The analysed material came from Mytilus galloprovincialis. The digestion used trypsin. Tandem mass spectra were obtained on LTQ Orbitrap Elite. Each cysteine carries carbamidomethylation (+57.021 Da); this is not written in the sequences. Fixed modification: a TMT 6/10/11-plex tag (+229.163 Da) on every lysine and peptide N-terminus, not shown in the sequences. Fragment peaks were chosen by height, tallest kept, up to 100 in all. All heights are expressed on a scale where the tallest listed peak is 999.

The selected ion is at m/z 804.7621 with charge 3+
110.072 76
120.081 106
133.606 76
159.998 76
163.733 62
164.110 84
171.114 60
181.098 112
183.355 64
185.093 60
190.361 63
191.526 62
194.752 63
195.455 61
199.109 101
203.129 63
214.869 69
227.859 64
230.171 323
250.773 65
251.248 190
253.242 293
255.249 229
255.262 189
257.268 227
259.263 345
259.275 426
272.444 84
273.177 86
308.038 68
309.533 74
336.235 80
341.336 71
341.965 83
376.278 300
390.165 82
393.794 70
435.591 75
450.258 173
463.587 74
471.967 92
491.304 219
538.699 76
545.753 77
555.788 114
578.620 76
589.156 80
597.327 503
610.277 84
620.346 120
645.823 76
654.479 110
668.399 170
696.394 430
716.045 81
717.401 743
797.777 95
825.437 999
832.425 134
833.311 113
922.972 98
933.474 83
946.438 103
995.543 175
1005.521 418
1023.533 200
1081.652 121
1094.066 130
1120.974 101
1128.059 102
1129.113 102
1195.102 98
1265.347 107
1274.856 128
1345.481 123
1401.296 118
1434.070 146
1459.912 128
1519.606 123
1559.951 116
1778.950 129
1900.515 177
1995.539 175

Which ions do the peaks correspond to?
| m/z | ion |
|---|---|
| 376.278 | y1 +K |
| 491.304 | y2 +D |
| 620.346 | y3 +E |
| 717.401 | y4 +P |
| 832.425 | y5 +D |
| 933.474 | y6 +T |
| 450.258 | b2 +GY |
| 597.327 | b3 +F |
| 696.394 | b4 +V |
| 825.437 | b5 +E |
| 1023.533 | b7 +PT |
| 1005.521 | b7-H2O |
| 668.399 | a4 |
| 995.543 | a7 |
| 120.081 | immonium F |
| 230.171 | tag ion |

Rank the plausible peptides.
GYFVEPTIIETTDPEDK
Match confidence: 0.90

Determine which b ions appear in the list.
b2, b3, b4, b5 and b7.

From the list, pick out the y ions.
y1, y2, y3, y4, y5 and y6.

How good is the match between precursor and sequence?
Using the theoretical m/z of 804.7577, one obtains an error of +5.4 ppm.